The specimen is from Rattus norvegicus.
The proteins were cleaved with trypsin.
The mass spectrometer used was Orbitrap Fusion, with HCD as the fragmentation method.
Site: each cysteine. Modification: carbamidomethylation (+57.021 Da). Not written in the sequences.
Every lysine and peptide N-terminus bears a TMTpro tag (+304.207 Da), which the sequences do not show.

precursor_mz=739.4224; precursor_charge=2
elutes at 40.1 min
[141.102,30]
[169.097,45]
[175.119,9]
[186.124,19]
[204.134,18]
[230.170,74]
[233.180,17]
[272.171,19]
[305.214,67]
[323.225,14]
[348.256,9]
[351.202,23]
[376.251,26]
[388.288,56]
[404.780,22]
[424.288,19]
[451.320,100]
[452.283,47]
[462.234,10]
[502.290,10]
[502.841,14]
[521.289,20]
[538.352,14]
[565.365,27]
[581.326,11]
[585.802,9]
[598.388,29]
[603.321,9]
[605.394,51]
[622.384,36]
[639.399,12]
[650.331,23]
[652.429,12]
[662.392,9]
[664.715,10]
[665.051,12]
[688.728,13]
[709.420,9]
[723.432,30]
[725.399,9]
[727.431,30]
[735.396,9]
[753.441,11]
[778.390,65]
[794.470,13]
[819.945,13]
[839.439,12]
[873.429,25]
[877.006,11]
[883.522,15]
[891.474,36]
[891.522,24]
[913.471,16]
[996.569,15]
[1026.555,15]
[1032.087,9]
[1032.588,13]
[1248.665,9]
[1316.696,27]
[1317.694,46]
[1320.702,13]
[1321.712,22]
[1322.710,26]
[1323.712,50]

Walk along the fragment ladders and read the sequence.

At charge 2+, a precursor m/z of 739.4224 gives a neutral mass of 1476.830 Da.

y series, C-terminal residue first, counted from water plus a proton (19.018):
y1 451.320: +432.302 = K(+304.21)
y2 538.352: +87.032 = S
y3 639.399: +101.047 = T
y4 753.441: +114.042 = N
y5 913.471: +160.030 = C(+57.02)
y6 1026.555: +113.084 = L/I
From the end of the y ladder to the whole peptide (MH+): 451.28 = F with the terminal +304.21

From a start of one proton (1.007), the b ions read from the N-terminal end:
b1 452.283: +451.276 = F with the terminal +304.21
b2 565.365: +113.082 = L/I
b3 725.399: +160.034 = C(+57.02)
b4 839.439: +114.040 = N
Step from the final b ion to the whole peptide (MH+ - H2O): 620.39 = unidentified residues

FLCNTSK, calculated mass 1476.826 Da, is the peptide that was matched. The masses do not tell L from I, so that choice is not read from the ladders.

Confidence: 99%
Assignments:
451.320  y1
305.214  tag ion
452.283  b1
565.365  b2
424.288  a1
913.471  y5
1026.555  y6
538.352  y2
839.439  b4
639.399  y3
753.441  y4
725.399  b3